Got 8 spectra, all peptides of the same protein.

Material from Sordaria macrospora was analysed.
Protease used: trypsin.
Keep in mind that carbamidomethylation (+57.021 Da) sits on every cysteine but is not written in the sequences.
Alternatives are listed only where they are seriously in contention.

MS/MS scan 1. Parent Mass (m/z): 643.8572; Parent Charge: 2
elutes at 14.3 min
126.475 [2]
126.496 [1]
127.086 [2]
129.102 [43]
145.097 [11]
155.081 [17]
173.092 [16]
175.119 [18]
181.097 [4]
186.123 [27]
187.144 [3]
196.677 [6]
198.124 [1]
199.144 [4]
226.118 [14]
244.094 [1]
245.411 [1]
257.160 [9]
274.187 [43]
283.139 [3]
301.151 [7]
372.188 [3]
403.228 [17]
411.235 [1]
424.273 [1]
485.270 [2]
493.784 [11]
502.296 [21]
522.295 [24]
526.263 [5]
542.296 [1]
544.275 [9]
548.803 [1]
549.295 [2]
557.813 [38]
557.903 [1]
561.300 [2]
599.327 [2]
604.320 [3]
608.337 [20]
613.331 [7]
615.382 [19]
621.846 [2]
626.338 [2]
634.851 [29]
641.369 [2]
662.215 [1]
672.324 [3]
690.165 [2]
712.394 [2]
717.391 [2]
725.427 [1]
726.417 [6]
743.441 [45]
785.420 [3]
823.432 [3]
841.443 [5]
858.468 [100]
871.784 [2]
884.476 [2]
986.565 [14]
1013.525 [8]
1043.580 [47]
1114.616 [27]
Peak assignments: 145.10 = a2 | 155.08 = b2-H2O | 173.09 = b2 | 175.12 = y1 | 186.12 = GK internal | 226.12 = b3-H2O | 244.09 = DQ internal | 257.16 = y2-NH3 | 274.19 = y2 | 283.14 = b4-H2O | 301.15 = b4 | 372.19 = KDQ internal | 403.23 = y3 | 411.24 = b5-H2O | 485.27 = y4-NH3 | 493.78 = y8²⁺ | 502.30 = y4 | 522.30 = y9²⁺ | 526.26 = b6-H2O | 544.28 = b6 | 548.80 = y10-H2O²⁺ | 549.30 = y10-NH3²⁺ | 557.81 = y10²⁺ | 599.33 = y11-H2O²⁺ | 608.34 = y11²⁺ | 615.38 = y5 | 634.85 = precursor-H2O²⁺ | 672.32 = b7 | 725.43 = y6-H2O | 726.42 = y6-NH3 | 743.44 = y6 | 785.42 = b8 | 841.44 = y7-NH3 | 858.47 = y7 | 884.48 = b9 | 986.57 = y8 | 1013.53 = b10 | 1043.58 = y9 | 1114.62 = y10
Candidate: ATAGKDQLVEVR
Probability correct: 0.99

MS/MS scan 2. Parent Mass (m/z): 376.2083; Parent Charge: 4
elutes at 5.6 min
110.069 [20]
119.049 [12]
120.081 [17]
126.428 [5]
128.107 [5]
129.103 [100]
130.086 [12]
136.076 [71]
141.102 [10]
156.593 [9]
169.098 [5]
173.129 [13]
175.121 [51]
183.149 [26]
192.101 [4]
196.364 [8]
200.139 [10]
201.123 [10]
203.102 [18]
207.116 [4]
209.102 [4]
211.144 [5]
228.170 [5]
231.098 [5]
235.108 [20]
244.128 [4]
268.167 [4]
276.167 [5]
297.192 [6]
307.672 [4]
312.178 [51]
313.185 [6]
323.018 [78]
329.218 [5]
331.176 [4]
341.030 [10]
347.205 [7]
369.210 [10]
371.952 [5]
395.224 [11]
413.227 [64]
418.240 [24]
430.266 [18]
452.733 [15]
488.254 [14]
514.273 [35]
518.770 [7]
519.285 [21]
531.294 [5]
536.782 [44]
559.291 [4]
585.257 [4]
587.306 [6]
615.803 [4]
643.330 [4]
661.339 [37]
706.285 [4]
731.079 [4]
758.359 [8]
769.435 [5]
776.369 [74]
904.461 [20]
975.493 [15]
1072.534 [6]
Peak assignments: 110.07 = H immonium | 120.08 = F immonium | 141.10 = PA-CO internal | 156.59 = y2²⁺ | 169.10 = PA internal | 173.13 = VT-CO internal | 175.12 = y1 | 200.14 = AK internal | 201.12 = VT internal | 203.10 = TT internal | 207.12 = y3²⁺ | 211.14 = b2-NH3 | 228.17 = b2 | 244.13 = KD internal | 297.19 = PAK internal | 312.18 = y2 | 329.22 = b3 | 331.18 = y5²⁺ | 371.95 = precursor-NH3⁴⁺ | 413.23 = y3 | 430.27 = b4 | 452.73 = y7²⁺ | 488.25 = y8²⁺ | 514.27 = y4 | 536.78 = y9²⁺ | 559.29 = PAKDF internal | 587.31 = y10²⁺ | 643.33 = y5-H2O | 661.34 = y5 | 758.36 = y6-H2O | 776.37 = y6 | 904.46 = y7 | 975.49 = y8
Candidate: KVTTPAKDFTTHR
Probability correct: 0.99
Looks chimeric with: YTEAHEHLTAATR (4+), giving 276.17 = y2 | 347.21 = y3 | 418.24 = y4 | 519.29 = y5 | 769.44 = y7

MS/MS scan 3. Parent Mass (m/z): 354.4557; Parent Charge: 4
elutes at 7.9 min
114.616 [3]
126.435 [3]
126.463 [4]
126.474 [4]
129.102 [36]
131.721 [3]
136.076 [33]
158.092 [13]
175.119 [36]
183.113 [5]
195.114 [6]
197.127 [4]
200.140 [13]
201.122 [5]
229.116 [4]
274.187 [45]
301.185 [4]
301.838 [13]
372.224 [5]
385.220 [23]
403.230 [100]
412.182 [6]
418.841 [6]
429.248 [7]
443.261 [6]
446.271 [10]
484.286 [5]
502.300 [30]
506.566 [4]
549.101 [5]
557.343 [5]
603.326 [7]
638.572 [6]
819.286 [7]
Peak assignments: 158.09 = y1-NH3 | 175.12 = y1 | 183.11 = b2-NH3 | 200.14 = b2 | 201.12 = VE-CO internal | 229.12 = VE internal | 274.19 = y2 | 301.19 = b3 | 372.22 = b4 | 385.22 = y3-H2O | 403.23 = y3 | 429.25 = b5 | 484.29 = y4-H2O | 502.30 = y4 | 557.34 = b6
Candidate: KATAGKDQLVEVR
Probability correct: 0.99

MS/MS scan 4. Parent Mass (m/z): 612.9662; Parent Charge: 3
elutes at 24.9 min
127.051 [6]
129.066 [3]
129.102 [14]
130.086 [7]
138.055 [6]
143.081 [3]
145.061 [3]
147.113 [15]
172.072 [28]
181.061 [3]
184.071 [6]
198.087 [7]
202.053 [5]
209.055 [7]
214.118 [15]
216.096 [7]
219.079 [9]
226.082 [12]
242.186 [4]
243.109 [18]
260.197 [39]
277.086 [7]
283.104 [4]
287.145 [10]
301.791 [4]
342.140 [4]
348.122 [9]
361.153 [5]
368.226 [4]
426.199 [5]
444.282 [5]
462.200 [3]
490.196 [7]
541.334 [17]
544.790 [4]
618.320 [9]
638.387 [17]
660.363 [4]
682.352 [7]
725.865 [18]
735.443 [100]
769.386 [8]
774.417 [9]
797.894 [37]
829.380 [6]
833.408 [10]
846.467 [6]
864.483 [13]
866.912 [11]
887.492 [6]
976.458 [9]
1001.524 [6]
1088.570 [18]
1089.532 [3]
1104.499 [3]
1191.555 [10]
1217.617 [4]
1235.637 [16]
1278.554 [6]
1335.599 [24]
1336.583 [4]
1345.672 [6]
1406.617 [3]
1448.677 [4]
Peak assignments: 127.05 = GS-H2O internal | 129.07 = GA internal | 129.10 = y1-H2O | 130.09 = y1-NH3 | 145.06 = GS internal | 147.11 = y1 | 172.07 = b2 | 198.09 = SQ-H2O internal | 216.10 = SQ internal | 226.08 = b3-NH3 | 242.19 = y2-H2O | 243.11 = b3 | 260.20 = y2 | 283.10 = b4-NH3 | 544.79 = y9²⁺ | 618.32 = y10²⁺ | 660.36 = y5 | 682.35 = y11²⁺ | 725.87 = y12²⁺ | 769.39 = y13²⁺ | 774.42 = y6 | 797.89 = y14²⁺ | 833.41 = y15²⁺ | 887.49 = y7 | 1088.57 = y9 | 1217.62 = y10-H2O | 1235.64 = y10 | 1345.67 = y11-H2O
Candidate: NGAGSSQFSNINREDLK
Probability correct: 0.99
Looks chimeric with: AAAM[Oxidation]EPPPPSLK (2+), giving 143.08 = b2 | 214.12 = b3 | 361.15 = b4 | 444.28 = y4 | 490.20 = b5 | 541.33 = y5 | 638.39 = y6 | 735.44 = y7 | 864.48 = y8

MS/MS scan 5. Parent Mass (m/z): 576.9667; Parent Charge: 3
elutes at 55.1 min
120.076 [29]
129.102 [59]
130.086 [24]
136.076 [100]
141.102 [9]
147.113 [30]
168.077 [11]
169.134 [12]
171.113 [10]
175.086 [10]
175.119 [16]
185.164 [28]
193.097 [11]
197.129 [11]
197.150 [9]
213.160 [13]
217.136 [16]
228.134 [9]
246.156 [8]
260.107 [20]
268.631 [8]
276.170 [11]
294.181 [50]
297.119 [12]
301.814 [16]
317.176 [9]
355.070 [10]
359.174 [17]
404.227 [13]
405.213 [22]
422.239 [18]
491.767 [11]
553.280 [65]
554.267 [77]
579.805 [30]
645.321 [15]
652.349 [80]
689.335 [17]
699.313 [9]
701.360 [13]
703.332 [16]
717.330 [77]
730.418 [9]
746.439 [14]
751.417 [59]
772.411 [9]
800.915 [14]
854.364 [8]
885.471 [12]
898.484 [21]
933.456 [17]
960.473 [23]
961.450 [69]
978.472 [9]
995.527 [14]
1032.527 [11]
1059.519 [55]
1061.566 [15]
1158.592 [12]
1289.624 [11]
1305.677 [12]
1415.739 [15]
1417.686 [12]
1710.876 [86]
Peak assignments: 129.10 = y1-H2O | 130.09 = y1-NH3 | 136.08 = Y immonium | 147.11 = y1 | 168.08 = b2-H2O | 260.11 = MQ internal | 268.63 = y4-NH3²⁺ | 276.17 = y2-H2O | 294.18 = y2 | 297.12 = b3-NH3 | 359.17 = b6-NH3²⁺ | 404.23 = y3-H2O | 405.21 = y3-NH3 | 422.24 = y3 | 553.28 = y4 | 554.27 = b5-NH3 | 579.81 = y9²⁺ | 645.32 = b11-H2O²⁺ | 652.35 = y5 | 717.33 = b6-NH3 | 751.42 = y6 | 772.41 = y12²⁺ | 800.92 = y13²⁺ | 898.48 = y7 | 960.47 = b8-H2O | 961.45 = b8-NH3 | 978.47 = b8 | 995.53 = y8 | 1059.52 = b9-H2O | 1158.59 = y9 | 1289.62 = b11-H2O | 1415.74 = y11 | 1417.69 = b12-H2O
Candidate: QGQTRYPFVVMQFK
Probability correct: 0.99

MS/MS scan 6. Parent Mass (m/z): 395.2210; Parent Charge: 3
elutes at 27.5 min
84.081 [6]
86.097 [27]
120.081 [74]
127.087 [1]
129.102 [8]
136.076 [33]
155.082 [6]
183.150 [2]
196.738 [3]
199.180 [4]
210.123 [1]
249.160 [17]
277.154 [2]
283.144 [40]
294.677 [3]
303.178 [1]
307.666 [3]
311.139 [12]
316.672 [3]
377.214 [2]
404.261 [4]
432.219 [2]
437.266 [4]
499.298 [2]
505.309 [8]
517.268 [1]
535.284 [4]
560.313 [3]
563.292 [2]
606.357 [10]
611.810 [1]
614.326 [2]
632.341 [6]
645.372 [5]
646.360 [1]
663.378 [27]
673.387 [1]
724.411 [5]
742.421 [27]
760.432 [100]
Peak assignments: 84.08 = K-NH3 immonium | 86.10 = L/I immonium | 120.08 = F immonium | 127.09 = PG-CO internal | 129.10 = y1-H2O | 136.08 = Y immonium | 155.08 = PG internal | 249.16 = YI-CO internal | 277.15 = YI internal | 283.14 = a2 | 294.68 = y5-H2O²⁺ | 311.14 = b2 | 404.26 = y3 | 437.27 = y8²⁺ | 505.31 = y4 | 606.36 = y5 | 614.33 = PGTTTR internal | 645.37 = y6-H2O | 663.38 = y6 | 742.42 = y7-H2O | 760.43 = y7
Candidate: FYIPGTTTRK
Probability correct: 0.99

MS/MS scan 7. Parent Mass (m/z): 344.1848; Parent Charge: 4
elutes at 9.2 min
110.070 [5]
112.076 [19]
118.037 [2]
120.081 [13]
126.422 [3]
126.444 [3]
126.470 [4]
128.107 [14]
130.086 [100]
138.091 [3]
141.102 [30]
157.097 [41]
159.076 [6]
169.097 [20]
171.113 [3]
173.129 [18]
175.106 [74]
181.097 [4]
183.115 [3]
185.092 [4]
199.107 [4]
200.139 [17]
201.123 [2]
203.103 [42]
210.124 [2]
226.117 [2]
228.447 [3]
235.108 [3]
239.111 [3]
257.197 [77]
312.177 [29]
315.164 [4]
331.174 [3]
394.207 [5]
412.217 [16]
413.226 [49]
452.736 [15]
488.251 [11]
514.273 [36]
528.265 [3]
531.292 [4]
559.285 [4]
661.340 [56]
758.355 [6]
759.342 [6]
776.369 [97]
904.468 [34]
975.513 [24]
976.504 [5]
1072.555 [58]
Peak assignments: 110.07 = H immonium | 120.08 = F immonium | 141.10 = PA-CO internal | 169.10 = PA internal | 171.11 = TP-CO internal | 173.13 = a2 | 181.10 = TP-H2O internal | 183.12 = b2-H2O | 185.09 = TT-H2O internal | 199.11 = TP internal | 200.14 = AK internal | 201.12 = b2 | 203.10 = TT internal | 312.18 = y2 | 315.16 = AKD internal | 331.17 = y5²⁺ | 412.22 = PAKD internal | 413.23 = y3 | 452.74 = y7²⁺ | 488.25 = y8²⁺ | 514.27 = y4 | 528.27 = y9-NH3²⁺ | 559.29 = PAKDF internal | 661.34 = y5 | 758.36 = y6-H2O | 759.34 = y6-NH3 | 776.37 = y6 | 904.47 = y7 | 975.51 = y8 | 1072.56 = y9
Candidate: VTTPAKDFTTHR
Probability correct: 0.99

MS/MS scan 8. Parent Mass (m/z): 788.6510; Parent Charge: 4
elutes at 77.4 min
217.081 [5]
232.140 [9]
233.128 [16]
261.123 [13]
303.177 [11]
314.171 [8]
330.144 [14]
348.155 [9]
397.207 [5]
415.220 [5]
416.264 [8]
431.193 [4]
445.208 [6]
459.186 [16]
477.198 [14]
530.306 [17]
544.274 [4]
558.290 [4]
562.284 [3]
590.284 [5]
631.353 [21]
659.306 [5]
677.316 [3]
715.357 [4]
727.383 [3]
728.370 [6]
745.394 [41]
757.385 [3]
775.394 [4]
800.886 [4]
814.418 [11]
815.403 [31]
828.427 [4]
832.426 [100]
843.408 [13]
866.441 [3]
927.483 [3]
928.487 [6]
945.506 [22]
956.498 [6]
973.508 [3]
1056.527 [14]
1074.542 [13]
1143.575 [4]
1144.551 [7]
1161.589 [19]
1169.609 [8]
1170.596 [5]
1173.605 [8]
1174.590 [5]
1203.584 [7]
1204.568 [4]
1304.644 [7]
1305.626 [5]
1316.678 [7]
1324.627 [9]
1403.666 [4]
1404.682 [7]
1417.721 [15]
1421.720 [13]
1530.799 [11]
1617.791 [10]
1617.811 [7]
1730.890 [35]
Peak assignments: 217.08 = SE internal | 232.14 = y2 | 233.13 = PY-CO internal | 261.12 = PY internal | 303.18 = y3 | 314.17 = b3 | 330.14 = NTN internal | 348.16 = AFE internal | 397.21 = b4-H2O | 415.22 = b4 | 416.26 = y4 | 445.21 = PAFE internal | 477.20 = PYSE internal | 530.31 = y5 | 544.27 = b5-H2O | 558.29 = PAFEI internal | 562.28 = b5 | 590.28 = PYSEI internal | 631.35 = y6 | 659.31 = b6-NH3 | 677.32 = PYSEIS internal | 727.38 = y7-H2O | 728.37 = y7-NH3 | 745.39 = y7 | 757.39 = b7-H2O | 775.39 = b7 | 800.89 = b14-NH3²⁺ | 814.42 = y8-H2O | 815.40 = y8-NH3 | 832.43 = y8 | 928.49 = y9-NH3 | 945.51 = y9 | 1074.54 = y10 | 1143.58 = y11-H2O | 1144.55 = y11-NH3 | 1161.59 = y11 | 1173.61 = b10 | 1404.68 = y13-NH3 | 1421.72 = y13 | 1617.81 = b14 | 1730.89 = b15
Candidate: AELTFNVQNRPAFEIPYSEISNTNLAGR
Probability correct: 0.99

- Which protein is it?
  FACT complex subunit POB3 (SMACR_02295, A0A8S8ZKF7).

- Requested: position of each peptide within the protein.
  AELTFNVQNRPAFEIPYSEISNTNLAGR (115-142), KATAGKDQLVEVR (168-180), ATAGKDQLVEVR (169-180), FYIPGTTTRK (181-190), QGQTRYPFVVMQFK (296-309), KVTTPAKDFTTHR (356-368), VTTPAKDFTTHR (357-368), NGAGSSQFSNINREDLK (432-448).

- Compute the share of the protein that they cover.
  17%, that is 95 of 565 residues.